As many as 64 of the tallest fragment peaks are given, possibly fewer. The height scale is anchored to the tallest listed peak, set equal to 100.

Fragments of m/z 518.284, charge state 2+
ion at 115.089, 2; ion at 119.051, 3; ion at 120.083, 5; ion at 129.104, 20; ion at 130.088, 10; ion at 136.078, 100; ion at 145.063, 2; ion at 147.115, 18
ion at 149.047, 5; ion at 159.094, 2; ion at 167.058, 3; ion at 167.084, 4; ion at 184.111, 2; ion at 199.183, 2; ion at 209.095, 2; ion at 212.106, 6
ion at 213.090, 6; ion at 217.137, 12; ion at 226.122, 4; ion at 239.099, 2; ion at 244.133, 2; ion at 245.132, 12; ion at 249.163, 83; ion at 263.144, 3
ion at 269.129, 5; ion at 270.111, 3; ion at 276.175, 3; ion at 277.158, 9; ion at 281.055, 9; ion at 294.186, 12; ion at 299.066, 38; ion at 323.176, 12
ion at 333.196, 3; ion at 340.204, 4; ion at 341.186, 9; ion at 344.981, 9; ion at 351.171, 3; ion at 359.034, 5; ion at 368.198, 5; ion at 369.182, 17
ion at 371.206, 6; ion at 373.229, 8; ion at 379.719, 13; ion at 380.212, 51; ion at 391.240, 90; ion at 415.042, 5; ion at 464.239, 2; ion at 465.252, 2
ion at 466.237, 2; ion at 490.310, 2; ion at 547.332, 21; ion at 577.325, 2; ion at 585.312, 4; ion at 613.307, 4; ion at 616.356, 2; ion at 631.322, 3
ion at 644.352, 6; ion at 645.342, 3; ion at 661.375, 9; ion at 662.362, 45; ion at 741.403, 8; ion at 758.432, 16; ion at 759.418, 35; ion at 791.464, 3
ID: LYPN(deam)GVPFK
ID confidence: very high
Also possible: n/a
Theoretical neutral mass: 1034.5437 Da; Explained intensity: 71%; Backbone bonds with an ion: 7 of 8; Neutral mass: 1034.553 Da
Explained peaks:
ion at 115.089, 2 <?>; ion at 119.051, 3 <?>; ion at 120.083, 5 <imm. F>; ion at 129.104, 20 <y1-H2O>; ion at 130.088, 10 <y1-NH3>; ion at 136.078, 100 <imm. Y>; ion at 145.063, 2 <?>; ion at 147.115, 18 <y1>
ion at 149.047, 5 <?>; ion at 159.094, 2 <?>; ion at 167.058, 3 <?>; ion at 167.084, 4 <?>; ion at 184.111, 2 <?>; ion at 199.183, 2 <?>; ion at 209.095, 2 <?>; ion at 212.106, 6 <?>
ion at 213.090, 6 <int(PN(deam))>; ion at 217.137, 12 <int(PF-CO)>; ion at 226.122, 4 <?>; ion at 239.099, 2 <?>; ion at 244.133, 2 <?>; ion at 245.132, 12 <int(PF)>; ion at 249.163, 83 <a2>; ion at 263.144, 3 <?>
ion at 269.129, 5 <?>; ion at 270.111, 3 <int(PN(deam)G)>; ion at 276.175, 3 <y2-H2O>; ion at 277.158, 9 <b2>; ion at 281.055, 9 <?>; ion at 294.186, 12 <y2>; ion at 299.066, 38 <?>; ion at 323.176, 12 <?>
ion at 333.196, 3 <?>; ion at 340.204, 4 <?>; ion at 341.186, 9 <?>; ion at 344.981, 9 <?>; ion at 351.171, 3 <?>; ion at 359.034, 5 <?>; ion at 368.198, 5 <?>; ion at 369.182, 17 <int(PN(deam)GV)>
ion at 371.206, 6 <?>; ion at 373.229, 8 <y3-H2O>; ion at 379.719, 13 <?>; ion at 380.212, 51 <y7^2+>; ion at 391.240, 90 <y3>; ion at 415.042, 5 <?>; ion at 464.239, 2 <?>; ion at 465.252, 2 <?>
ion at 466.237, 2 <int(PN(deam)GVP)>; ion at 490.310, 2 <y4>; ion at 547.332, 21 <y5>; ion at 577.325, 2 <?>; ion at 585.312, 4 <?>; ion at 613.307, 4 <int(PN(deam)GVPF)>; ion at 616.356, 2 <?>; ion at 631.322, 3 <?>
ion at 644.352, 6 <?>; ion at 645.342, 3 <?>; ion at 661.375, 9 <?>; ion at 662.362, 45 <y6>; ion at 741.403, 8 <?>; ion at 758.432, 16 <?>; ion at 759.418, 35 <y7>; ion at 791.464, 3 <?>

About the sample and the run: The material is from Homo sapiens. The proteins underwent trypsin digestion. Ions fragmented via HCD.